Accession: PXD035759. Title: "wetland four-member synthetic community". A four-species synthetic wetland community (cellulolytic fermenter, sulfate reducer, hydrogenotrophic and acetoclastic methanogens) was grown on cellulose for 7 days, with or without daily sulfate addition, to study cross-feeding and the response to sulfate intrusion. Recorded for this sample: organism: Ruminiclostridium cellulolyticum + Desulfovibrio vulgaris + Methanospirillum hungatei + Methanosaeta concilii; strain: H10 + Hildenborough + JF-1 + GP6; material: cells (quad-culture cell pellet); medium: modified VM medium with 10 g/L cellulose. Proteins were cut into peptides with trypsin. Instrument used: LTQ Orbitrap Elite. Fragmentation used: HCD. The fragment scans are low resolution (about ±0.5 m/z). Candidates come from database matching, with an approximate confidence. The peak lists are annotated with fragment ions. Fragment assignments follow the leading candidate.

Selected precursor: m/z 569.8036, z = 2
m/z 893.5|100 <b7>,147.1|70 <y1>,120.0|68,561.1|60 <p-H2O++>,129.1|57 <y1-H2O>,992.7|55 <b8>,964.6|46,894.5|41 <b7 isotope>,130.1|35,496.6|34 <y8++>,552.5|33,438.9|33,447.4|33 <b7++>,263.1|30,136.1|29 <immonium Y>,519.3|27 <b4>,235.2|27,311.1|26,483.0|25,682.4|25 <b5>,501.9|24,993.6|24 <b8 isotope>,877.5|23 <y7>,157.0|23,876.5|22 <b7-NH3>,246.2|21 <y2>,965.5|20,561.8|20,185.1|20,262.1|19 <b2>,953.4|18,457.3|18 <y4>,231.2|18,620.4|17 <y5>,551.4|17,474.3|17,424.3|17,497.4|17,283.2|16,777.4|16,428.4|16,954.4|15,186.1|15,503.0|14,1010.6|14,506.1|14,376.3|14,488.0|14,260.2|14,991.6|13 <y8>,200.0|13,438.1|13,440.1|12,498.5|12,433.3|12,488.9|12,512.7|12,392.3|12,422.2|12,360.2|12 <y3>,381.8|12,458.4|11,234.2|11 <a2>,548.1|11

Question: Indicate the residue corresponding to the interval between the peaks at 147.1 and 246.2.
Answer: Observed difference: 99.1. Matching residue: valine (V). Residue mass: 99.1.

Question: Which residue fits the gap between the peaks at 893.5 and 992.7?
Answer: Gap 99.2: valine (V), residue mass 99.1.

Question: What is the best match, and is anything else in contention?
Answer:
1. FNTRYPNVK	99%

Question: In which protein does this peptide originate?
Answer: Extracellular solute-binding protein family 1 (Ccel_2112, B8I424, Ruminiclostridium cellulolyticum), residues 81 to 89.

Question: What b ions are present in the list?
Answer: b2, b4, b5, b7 and b8.

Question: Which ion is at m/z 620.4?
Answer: At m/z 620.4: y5, corresponding to the last 5 residues (YPNVK), charge 1+.

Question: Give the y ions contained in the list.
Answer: y1, y2, y3, y4, y5, y7 and y8.